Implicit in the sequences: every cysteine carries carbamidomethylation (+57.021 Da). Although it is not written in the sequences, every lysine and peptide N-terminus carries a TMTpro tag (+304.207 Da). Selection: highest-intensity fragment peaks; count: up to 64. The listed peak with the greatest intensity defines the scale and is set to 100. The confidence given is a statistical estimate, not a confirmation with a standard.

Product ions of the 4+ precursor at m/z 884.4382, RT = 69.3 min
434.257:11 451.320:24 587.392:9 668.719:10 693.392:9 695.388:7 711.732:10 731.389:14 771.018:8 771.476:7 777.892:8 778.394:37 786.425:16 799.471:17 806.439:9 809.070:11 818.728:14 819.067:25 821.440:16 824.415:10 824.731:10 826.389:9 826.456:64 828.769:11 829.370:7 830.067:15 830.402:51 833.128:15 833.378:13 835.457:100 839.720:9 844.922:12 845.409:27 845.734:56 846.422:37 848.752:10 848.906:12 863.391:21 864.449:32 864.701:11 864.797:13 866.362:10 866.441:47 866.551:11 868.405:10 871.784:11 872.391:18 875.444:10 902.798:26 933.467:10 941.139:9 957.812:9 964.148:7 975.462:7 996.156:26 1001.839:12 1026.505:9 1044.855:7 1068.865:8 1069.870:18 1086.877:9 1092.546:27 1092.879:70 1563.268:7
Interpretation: EIS[Phospho]DDEAEEEKGEKEEEDK
Match confidence: high, 99%
Mods: phosphorylation on S3
Chemical formula: C121[13C]28H241N26[15N]8O60P
Monoisotopic mass: 3533.7292 Da
Bond coverage: 11 of 18
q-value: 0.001
From protein: Heat shock protein HSP 90-beta (Hsp90ab1, P11499)
Location: 224-242
Taxon: Mus musculus
Neutral mass: 3533.724 Da
Residues the ladder does not order: I2-S3, A7-E9, G12-E13, K14-E16, E17-D18
Marked peaks: b1 = 434.257, y1 = 451.320, y9 3+ = 668.719, y6 2+ = 693.392, y3 = 695.388, y10 3+ = 711.732, b4-H3PO4 = 731.389, y8 2+ = 786.425, y13 3+ = 821.440, b4 = 829.370, b5-H3PO4 = 846.422, y14 3+ = 864.449, y15 3+ = 902.798, b11-H3PO4 2+ = 933.467, y16 3+ = 941.139, b6-H3PO4 = 975.462, b13-H3PO4 2+ = 1026.505

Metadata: The sample was prepared from Mus musculus. Sample details: material: bone marrow-derived macrophages. Peptides were produced with trypsin as the protease. These are CID spectra acquired on Orbitrap Eclipse.